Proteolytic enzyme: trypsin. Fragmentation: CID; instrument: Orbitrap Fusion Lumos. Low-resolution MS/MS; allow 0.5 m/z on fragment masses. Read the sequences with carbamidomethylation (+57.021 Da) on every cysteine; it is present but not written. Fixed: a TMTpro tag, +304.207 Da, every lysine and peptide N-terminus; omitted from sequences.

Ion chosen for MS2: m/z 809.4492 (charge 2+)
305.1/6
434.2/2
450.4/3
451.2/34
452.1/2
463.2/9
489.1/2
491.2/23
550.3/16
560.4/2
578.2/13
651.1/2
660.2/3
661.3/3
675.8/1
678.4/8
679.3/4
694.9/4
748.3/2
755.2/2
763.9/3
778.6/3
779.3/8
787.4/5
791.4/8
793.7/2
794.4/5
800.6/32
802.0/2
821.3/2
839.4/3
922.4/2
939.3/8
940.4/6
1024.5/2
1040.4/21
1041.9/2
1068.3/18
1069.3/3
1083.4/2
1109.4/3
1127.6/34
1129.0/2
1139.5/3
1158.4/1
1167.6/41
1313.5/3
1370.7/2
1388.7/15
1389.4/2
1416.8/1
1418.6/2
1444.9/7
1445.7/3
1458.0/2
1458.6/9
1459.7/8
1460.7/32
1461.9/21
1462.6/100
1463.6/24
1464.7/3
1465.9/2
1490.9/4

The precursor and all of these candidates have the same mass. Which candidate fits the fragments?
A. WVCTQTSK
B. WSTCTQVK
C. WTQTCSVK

B, i.e. WSTCTQVK. b and y ions matched in the spectrum: 4 for A, 13 for B and 7 for C.

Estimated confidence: secure
Ions assigned: 434.2 y1-NH3 | 451.2 y1 | 452.1 y1 13C | 463.2 a1 | 491.2 b1 | 550.3 y2 or a2 | 578.2 b2 | 678.4 y3 | 779.3 y4 | 800.6 precursor-H2O²⁺ | 821.3 b4-H2O | 839.4 b4 | 939.3 y5 | 1040.4 y6 | 1068.3 b6 | 1069.3 b6 13C | 1109.4 y7-H2O | 1127.6 y7 | 1139.5 a7 | 1167.6 b7